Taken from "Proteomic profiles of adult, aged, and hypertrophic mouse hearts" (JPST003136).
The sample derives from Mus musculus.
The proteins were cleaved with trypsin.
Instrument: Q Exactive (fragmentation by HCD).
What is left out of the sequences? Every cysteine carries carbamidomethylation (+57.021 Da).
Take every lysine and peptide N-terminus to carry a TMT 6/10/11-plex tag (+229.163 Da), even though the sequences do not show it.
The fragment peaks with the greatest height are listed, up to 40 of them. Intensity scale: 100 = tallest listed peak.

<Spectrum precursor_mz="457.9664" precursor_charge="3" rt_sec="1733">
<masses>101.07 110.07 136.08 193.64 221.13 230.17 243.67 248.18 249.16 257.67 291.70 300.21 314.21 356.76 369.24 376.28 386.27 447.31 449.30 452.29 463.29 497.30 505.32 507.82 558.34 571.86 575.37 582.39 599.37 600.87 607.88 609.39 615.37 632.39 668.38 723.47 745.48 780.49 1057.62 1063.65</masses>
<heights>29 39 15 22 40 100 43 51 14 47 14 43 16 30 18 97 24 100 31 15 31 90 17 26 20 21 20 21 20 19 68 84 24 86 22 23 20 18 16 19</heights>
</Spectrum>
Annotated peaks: y1 +K at 376.28, y2 +A at 447.31, y5 +AGG at 632.39, b1 +R at 386.27, b1(2+) at 193.64, b7(2+) at 463.29, y5-NH3 at 615.37, b4-NH3 at 723.47, prec-NH3(3+) at 452.29, imm. Q at 101.07, intact tag at 230.17
Top candidate: RLLQAGGAK [90%]; or RLLQGAGAK [5%]
Two adjacent residues could be the other way round.
Chemical formula: C55[13C]8H112N16[15N]2O15 | Calculated monoisotopic mass: 1370.8764 Da | Precursor mass error: +0.7 ppm | Explained intensity: 38% | Bonds covered: 4 of 8 | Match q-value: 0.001 | Taxon: Mus musculus